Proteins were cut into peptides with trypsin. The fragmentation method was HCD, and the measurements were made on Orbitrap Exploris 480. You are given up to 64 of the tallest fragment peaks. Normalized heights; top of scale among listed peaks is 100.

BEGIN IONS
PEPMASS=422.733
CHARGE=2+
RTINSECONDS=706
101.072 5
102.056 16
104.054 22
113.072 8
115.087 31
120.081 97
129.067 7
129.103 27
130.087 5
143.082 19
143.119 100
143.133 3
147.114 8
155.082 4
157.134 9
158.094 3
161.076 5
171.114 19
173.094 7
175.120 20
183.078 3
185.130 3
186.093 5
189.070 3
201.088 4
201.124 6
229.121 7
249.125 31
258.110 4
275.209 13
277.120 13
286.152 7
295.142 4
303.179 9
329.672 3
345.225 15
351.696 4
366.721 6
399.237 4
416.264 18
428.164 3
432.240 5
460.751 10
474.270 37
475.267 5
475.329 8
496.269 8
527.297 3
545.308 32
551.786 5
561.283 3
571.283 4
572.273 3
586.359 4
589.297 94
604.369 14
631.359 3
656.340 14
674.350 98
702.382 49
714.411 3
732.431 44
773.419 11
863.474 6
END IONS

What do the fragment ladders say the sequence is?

The 2+ precursor at m/z 422.733 corresponds to a neutral mass of 843.451 Da.

Here is the y series, read from the C-terminus and starting from water plus a proton (19.018):
y1 175.120: +156.102 = R
y3 345.225: +170.105 = a gap, perhaps A + V, or G + L/I
y4 474.270: +129.045 = E
y5 589.297: +115.027 = D
y6 702.382: +113.085 = L/I
y7 773.419: +71.037 = A
Delta mass, final y ion to intact peptide (MH+): 71.04 = A

Together the steps give AALDE(170.105 Da)R, with each open stretch written as its mass. L stands for leucine or isoleucine, which have the same mass.

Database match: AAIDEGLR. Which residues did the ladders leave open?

Gap 170.105 -> GL (170.106)
The peptide's calculated mass is 843.445 Da.

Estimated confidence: 98%
Assignments:
102.056 imm. E
115.087 a2
143.082 b2
158.094 y1-NH3
175.120 y1
345.225 y3
351.696 y6++
474.270 y4
571.283 y5-H2O
572.273 y5-NH3
589.297 y5
702.382 y6
773.419 y7